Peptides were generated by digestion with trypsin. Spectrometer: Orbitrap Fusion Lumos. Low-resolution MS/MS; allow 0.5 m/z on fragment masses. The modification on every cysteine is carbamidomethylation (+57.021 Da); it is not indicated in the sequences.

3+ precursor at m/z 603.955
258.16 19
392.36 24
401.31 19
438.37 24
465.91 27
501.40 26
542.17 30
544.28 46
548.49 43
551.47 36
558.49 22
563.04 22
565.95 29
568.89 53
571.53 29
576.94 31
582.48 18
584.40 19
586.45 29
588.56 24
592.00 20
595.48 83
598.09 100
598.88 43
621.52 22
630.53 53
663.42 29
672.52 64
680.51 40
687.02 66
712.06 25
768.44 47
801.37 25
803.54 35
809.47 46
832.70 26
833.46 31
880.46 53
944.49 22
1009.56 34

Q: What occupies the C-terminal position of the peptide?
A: K (lysine).

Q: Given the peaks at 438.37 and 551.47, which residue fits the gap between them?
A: The residue matching the gap of 113.10 is leucine or isoleucine (L/I), residue mass 113.08.

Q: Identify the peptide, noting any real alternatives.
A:
1. REEEKEEAEEIYQK - near certain, 99%

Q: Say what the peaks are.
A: 438.37 [y3] | 551.47 [y4] | 680.51 [y5] | 809.47 [y6] | 880.46 [y7] | 1009.56 [y8] | 544.28 [b4] | 672.52 [b5] | 801.37 [b6] | 401.31 [b6++] | 465.91 [b7++] | 501.40 [b8++] | 565.95 [b9++] | 630.53 [b10++] | 687.02 [b11++] | 768.44 [b12++] | 832.70 [b13++] | 663.42 [y5-NH3] | 621.52 [b10-H2O++] | 258.16 [y2-NH3 or a2] | 598.09 [p-H2O+++]

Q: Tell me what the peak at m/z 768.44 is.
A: The peak at m/z 768.44 comes from b12++, that is, the first 12 residues (REEEKEEAEEIY), charge 2+.

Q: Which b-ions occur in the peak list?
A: b4, b5, b6, b7, b8, b9, b10, b11, b12 and b13.

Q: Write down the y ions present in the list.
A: y3, y4, y5, y6, y7 and y8.

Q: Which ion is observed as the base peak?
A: For m/z 598.09, the assignment is p-H2O+++: the whole peptide after loss of water.